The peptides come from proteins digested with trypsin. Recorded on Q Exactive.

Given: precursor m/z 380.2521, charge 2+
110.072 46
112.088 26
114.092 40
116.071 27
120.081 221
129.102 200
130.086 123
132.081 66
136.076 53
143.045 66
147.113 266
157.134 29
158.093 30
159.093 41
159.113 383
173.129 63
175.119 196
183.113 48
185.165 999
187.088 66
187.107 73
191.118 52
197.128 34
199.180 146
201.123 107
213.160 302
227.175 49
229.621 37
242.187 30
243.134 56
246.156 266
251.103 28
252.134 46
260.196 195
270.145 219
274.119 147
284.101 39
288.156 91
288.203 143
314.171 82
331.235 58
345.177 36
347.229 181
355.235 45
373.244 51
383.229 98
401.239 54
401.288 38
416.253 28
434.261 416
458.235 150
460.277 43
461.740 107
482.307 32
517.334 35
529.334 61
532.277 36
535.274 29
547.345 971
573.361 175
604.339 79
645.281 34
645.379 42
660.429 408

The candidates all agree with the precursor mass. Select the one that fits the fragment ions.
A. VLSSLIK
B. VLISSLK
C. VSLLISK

The answer is B. Count of matched b and y ions: 5 for A, 7 for B and 4 for C.

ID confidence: high, 98%
Assigned peaks: 185.165 -> a2, 547.345 -> y5, 434.261 -> y4, 660.429 -> y6, 213.160 -> b2, 147.113 -> y1, 270.145 -> int(ISS-H2O), 129.102 -> y1-H2O, 260.196 -> y2, 347.229 -> y3, 199.180 -> int(LI-CO), 130.086 -> y1-NH3, 201.123 -> int(IS), 288.156 -> int(ISS), 173.129 -> int(IS-CO), 529.334 -> y5-H2O, 401.239 -> int(LISS), 227.175 -> int(LI), 183.113 -> int(IS-H2O), 242.187 -> y2-H2O, 416.253 -> y4-H2O